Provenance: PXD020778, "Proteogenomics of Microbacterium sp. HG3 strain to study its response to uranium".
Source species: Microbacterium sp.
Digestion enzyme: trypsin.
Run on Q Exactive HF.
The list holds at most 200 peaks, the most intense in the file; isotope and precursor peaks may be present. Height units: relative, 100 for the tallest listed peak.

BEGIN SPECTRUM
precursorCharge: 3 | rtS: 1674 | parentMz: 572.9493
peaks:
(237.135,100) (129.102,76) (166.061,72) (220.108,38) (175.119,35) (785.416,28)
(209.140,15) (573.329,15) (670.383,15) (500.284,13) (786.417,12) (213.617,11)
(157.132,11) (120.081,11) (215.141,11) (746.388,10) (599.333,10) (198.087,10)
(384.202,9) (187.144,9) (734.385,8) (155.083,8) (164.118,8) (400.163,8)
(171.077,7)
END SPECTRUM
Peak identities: 175.119: y1, 734.385: y6, 237.135: b2, 384.202: b3, 500.284: y4-CH4SO, 785.416: y7-CH4SO, 209.140: a2, 400.163: int. HFD, 120.081: imm(F), 786.417: y7-CH4SO 13C
Ranked matches:
#1 VHFDGPSKDAVELM[+15.9949]R | very likely, 90%
Modified residues: oxidation on M14
Cleavages seen: 4 of 14
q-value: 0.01
Measured neutral mass: 1715.826 Da
Order not shown by the fragments: V1-H2, D4-D9, A10-M14